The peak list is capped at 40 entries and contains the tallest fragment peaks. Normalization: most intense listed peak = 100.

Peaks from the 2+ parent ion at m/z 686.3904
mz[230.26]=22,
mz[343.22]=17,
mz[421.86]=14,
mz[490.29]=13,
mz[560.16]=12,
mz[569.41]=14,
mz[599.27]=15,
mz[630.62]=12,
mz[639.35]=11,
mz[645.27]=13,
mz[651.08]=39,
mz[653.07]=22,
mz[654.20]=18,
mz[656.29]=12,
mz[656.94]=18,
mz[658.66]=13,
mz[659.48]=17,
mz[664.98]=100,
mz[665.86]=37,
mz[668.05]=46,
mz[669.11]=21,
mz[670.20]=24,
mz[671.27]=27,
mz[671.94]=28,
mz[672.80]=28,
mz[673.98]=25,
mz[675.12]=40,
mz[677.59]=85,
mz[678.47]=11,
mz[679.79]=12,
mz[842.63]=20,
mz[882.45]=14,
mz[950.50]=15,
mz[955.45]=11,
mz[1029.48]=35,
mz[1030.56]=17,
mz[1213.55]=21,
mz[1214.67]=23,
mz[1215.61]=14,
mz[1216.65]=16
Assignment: (tmt)-IFSQHLQNR [95%]
Formula: C58[13C]4H99N18[15N]O16
Calculated monoisotopic mass: 1370.7622 Da
Share of listed intensity explained: 25%
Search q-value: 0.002
Species: Homo sapiens
Neutral mass: 1370.766 Da
Order not shown by the fragments: S3-H5, Q7-N8
What each peak is:
- b_1, 343.22
- b_5^2+, 421.86
- b_2, 490.29
- b_8^2+, 599.27
- precursor-18^2+, 677.59
- b_5, 842.63
- y_7, 882.45
- b_6, 955.45
- y_8, 1029.48
- y_8 isotope, 1030.56

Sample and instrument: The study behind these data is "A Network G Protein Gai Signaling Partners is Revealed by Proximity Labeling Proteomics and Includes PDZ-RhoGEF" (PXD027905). Organism of origin: Homo sapiens. The peptides result from digestion with trypsin. Which instrument and fragmentation? Orbitrap Fusion and CID. The fragment scans are low resolution (about ±0.5 m/z).